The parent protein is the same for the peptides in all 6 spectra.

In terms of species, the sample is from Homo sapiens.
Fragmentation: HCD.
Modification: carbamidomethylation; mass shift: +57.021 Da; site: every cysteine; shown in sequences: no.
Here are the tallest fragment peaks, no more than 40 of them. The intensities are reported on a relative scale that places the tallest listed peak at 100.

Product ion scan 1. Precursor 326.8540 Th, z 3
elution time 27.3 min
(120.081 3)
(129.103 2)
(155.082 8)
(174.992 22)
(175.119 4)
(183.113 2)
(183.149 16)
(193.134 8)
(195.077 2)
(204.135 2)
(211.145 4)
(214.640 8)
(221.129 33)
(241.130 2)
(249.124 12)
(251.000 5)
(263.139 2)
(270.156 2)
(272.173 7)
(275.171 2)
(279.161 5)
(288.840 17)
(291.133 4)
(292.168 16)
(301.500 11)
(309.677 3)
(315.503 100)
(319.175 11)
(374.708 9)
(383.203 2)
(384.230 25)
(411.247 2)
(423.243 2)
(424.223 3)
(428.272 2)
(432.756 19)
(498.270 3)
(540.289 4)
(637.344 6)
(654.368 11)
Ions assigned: 175.119 = y1, 195.077 = b2-17, 214.640 = y3(2+), 270.156 = y4-18(2+), 272.173 = y2, 279.161 = y4(2+), 288.840 = y7(3+), 319.175 = y5-17(2+), 383.203 = int. PER, 384.230 = y6(2+), 411.247 = y3-17, 428.272 = y3, 432.756 = y7(2+), 540.289 = y4-17, 637.344 = y5-17, 654.368 = y5
Putative IDs:
  NPLPERPR	high

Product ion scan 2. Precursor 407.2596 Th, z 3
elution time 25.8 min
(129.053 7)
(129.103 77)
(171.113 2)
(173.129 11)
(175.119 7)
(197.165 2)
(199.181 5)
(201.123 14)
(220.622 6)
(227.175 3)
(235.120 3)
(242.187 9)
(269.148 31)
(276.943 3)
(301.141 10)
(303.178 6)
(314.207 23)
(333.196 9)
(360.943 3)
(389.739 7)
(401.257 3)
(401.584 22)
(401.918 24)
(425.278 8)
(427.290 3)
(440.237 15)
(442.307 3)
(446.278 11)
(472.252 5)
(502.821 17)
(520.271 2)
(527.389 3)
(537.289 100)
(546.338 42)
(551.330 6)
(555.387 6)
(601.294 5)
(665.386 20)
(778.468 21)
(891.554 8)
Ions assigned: 173.129 = int. SL-28, 175.119 = y1, 199.181 = int. LL-28, 201.123 = int. SL, 220.622 = y3(2+), 227.175 = int. LL, 235.120 = int. PH, 242.187 = int. LK, 269.148 = y4(2+), 303.178 = y2, 314.207 = int. SLL, 333.196 = y5(2+), 389.739 = y6(2+), 401.257 = prec-18(3+), 401.584 = prec-17(3+), 401.918 = prec-17(3+)+i, 425.278 = b4-17, 427.290 = int. SLLL, 440.237 = y3, 442.307 = b4, 446.278 = y7(2+), 502.821 = y8(2+), 527.389 = a5, 537.289 = y4, 546.338 = y9(2+), 555.387 = b5, 665.386 = y5, 778.468 = y6, 891.554 = y7
Putative IDs:
  KSLLLKPHQR	high

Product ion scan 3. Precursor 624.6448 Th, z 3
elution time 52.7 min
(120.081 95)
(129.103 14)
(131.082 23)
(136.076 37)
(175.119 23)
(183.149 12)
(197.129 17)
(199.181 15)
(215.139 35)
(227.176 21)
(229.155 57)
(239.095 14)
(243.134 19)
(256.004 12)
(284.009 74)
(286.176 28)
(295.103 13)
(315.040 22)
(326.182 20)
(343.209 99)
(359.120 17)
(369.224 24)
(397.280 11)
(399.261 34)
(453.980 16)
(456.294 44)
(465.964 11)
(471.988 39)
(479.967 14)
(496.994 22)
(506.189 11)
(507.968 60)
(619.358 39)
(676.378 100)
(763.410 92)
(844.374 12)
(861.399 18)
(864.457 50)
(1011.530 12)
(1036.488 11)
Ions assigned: 120.081 = imm F, 136.076 = imm Y, 175.119 = y1, 199.181 = int. LL-28, 215.139 = a2, 227.176 = int. LL, 243.134 = b2, 326.182 = y3-17, 343.209 = y3, 359.120 = int. NDE, 456.294 = y4, 506.189 = int. NDEF, 619.358 = y5, 676.378 = y6, 763.410 = y7, 844.374 = b7-17, 861.399 = b7, 864.457 = y8, 1011.530 = y9
Putative IDs:
  ELLNDEFFTSGYIPAR	high

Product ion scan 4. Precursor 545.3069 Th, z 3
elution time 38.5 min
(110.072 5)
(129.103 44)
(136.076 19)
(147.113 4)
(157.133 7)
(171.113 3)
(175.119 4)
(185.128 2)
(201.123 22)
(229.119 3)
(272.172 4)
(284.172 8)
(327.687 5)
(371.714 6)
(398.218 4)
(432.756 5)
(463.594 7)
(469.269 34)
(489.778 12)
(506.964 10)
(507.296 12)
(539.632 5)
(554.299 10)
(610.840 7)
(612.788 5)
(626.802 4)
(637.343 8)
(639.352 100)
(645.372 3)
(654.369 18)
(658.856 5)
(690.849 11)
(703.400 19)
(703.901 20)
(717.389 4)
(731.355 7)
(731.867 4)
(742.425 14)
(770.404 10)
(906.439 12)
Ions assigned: 171.113 = int. GL, 175.119 = y1, 201.123 = a2, 229.119 = b2, 272.172 = y2, 327.687 = y5(2+), 432.756 = y7(2+), 469.269 = y12(3+), 489.778 = y8(2+), 539.632 = prec-17(3+), 554.299 = y9(2+), 610.840 = y10(2+), 637.343 = y5-17, 639.352 = y11(2+), 654.369 = y5, 703.400 = y12(2+), 703.901 = y12(2+)+i, 770.404 = b7
Putative IDs:
  LN(deam)KGLENPLPERPR	high

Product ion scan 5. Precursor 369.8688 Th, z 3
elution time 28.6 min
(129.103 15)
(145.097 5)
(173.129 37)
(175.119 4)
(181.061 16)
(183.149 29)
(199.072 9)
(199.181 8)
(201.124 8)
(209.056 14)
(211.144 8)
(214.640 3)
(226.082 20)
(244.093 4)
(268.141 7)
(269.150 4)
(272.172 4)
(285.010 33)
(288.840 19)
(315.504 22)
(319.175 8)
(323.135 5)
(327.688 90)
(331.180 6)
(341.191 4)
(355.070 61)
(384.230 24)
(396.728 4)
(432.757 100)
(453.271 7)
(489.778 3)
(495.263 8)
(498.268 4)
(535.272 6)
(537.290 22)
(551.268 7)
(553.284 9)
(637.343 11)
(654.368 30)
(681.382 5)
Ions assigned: 175.119 = y1, 183.149 = int. PL-28, 211.144 = int. PL, 214.640 = y3(2+), 226.082 = b2-18, 244.093 = b2, 272.172 = y2, 288.840 = y7(3+), 319.175 = y5-17(2+), 323.135 = b3-18, 327.688 = y5(2+), 384.230 = y6(2+), 432.757 = y7(2+), 489.778 = y8(2+), 637.343 = y5-17, 654.368 = y5
Putative IDs:
  ENPLPERPR	high

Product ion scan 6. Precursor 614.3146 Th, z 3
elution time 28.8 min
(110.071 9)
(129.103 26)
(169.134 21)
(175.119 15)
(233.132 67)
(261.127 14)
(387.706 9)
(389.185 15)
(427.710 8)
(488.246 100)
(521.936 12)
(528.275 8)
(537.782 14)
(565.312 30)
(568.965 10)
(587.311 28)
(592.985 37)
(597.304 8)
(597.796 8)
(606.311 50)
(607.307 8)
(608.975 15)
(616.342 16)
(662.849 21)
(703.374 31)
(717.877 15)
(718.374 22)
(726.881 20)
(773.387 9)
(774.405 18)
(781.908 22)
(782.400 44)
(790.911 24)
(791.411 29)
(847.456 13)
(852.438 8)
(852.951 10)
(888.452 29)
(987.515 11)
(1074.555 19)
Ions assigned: 110.071 = imm H, 175.119 = y1, 233.132 = a2, 261.127 = b2, 387.706 = y7(2+), 389.185 = b3, 427.710 = b7(2+), 488.246 = y4, 537.782 = y10(2+), 592.985 = prec-64(3+), 597.304 = y11-18(2+), 597.796 = y11-17(2+), 606.311 = y11(2+), 616.342 = y5, 662.849 = y12(2+), 703.374 = y6, 717.877 = y13-18(2+), 718.374 = y13-17(2+), 726.881 = y13(2+), 774.405 = y7, 781.908 = y14-18(2+), 782.400 = y14-17(2+), 790.911 = y14(2+), 791.411 = y14(2+)+i, 847.456 = y15(2+), 888.452 = y8, 987.515 = y9, 1074.555 = y10
Putative IDs:
  M(ox)LQQLHSVNASKPSER	high

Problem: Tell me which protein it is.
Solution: Serine/threonine-protein kinase PLK1 (PLK1, P53350).

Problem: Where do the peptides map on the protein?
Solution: KSLLLKPHQR (86-95), ELLNDEFFTSGYIPAR (298-313), LNKGLENPLPERPR (343-356), ENPLPERPR (348-356), NPLPERPR (349-356), MLQQLHSVNASKPSER (377-392).

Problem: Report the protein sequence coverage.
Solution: Coverage = 56/603 residues = 9%.